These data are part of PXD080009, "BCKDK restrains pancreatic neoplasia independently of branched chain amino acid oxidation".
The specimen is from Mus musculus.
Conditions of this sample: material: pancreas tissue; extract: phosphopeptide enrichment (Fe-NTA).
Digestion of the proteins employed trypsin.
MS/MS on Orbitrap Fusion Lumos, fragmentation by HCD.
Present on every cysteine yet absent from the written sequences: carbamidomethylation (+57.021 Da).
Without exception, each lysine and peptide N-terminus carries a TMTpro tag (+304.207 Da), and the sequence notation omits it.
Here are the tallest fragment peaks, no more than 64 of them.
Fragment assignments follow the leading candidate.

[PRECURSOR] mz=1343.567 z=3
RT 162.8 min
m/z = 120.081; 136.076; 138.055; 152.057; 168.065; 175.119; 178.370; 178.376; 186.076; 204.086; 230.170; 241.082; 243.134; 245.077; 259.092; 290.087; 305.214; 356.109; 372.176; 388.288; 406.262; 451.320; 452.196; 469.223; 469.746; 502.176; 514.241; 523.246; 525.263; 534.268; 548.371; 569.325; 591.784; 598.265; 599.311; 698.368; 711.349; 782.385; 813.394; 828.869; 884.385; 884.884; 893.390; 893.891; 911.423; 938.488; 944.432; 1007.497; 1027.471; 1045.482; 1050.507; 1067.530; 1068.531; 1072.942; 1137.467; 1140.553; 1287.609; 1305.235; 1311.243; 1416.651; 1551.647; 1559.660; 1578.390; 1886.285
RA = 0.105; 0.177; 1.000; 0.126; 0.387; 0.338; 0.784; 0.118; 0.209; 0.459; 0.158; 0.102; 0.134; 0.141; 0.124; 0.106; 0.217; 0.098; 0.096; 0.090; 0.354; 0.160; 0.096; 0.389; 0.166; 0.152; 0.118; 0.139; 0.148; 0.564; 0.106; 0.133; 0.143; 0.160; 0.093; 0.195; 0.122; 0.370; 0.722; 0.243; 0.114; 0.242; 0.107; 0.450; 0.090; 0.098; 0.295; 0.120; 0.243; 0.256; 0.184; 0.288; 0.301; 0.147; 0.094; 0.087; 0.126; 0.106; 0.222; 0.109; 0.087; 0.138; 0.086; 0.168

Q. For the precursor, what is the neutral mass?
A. 4027.679 Da, calculated as (m/z − 1.00728) × 3.

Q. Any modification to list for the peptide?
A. Yes, specifically phosphorylation on S18.

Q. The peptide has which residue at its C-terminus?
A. It is arginine (R).

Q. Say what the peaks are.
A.
175.12 → y1
469.22 → y3
598.27 → y4
711.35 → y5
782.39 → y6
938.49 → y7
469.75 → y7 2+
1067.53 → y8
534.27 → y8 2+
591.78 → y9 2+
406.26 → b1
569.33 → b2
698.37 → b3
813.39 → b4
944.43 → b5
1045.48 → b6
1287.61 → b8
1416.65 → b9
452.20 → y3-NH3
1050.51 → y8-NH3
525.26 → y8-H2O 2+
828.87 → y13-H3PO4 2+
893.39 → y14-H3PO4 2+
1559.66 → y25-H3PO4 2+
1027.47 → b6-H2O
1140.55 → b7-H2O
241.08 → EE-H2O internal
243.13 → LE internal
245.08 → ED internal
259.09 → EE internal
372.18 → LEE internal
502.18 → EENE internal
120.08 → imm(F)
136.08 → imm(Y)
305.21 → whole tag
1068.53 → y8 isotope

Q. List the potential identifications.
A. TYEDMTLEELEENEDEFS[Phospho]EEDERAIEMYR - 0.99

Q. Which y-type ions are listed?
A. y1, y3, y4, y5, y6, y7, y8 and y9.